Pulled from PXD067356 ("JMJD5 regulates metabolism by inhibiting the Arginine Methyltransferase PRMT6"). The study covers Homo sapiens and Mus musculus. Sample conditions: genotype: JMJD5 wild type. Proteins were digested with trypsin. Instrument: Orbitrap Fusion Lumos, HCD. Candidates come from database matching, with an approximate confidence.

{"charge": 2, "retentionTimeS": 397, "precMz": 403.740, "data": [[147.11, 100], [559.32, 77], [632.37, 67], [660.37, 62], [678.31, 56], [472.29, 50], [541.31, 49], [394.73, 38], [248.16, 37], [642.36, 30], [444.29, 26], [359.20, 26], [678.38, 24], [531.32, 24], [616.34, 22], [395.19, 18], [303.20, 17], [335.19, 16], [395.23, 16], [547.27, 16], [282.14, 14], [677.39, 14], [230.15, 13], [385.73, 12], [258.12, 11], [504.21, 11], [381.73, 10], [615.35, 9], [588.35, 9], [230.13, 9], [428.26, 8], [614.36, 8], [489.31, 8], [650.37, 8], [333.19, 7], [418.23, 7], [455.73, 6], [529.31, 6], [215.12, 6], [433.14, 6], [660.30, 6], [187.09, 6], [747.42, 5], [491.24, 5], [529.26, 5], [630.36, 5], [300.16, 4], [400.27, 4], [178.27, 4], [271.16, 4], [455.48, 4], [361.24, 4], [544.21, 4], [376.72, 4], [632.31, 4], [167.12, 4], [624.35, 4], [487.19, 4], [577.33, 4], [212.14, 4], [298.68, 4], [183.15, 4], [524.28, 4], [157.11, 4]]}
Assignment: RTTLSTK (almost certain)
Modified residues: none
Elemental formula: C33H63N11O12
Theoretical neutral mass: 805.4658 Da
Share of listed intensity explained: 61%
Stretches of unproven order: none
Fragment annotation: 147.11 is y1, 230.15 is y2-H2O, 248.16 is y2, 271.16 is b5-H2O²⁺, 335.19 is y3, 359.20 is b3, 394.73 is prec-H2O²⁺, 395.23 is prec-NH3²⁺, 444.29 is a4, 472.29 is b4, 531.32 is a5, 541.31 is b5-H2O, 559.32 is b5, 632.37 is a6, 642.36 is b6-H2O, 650.37 is y6, 660.37 is b6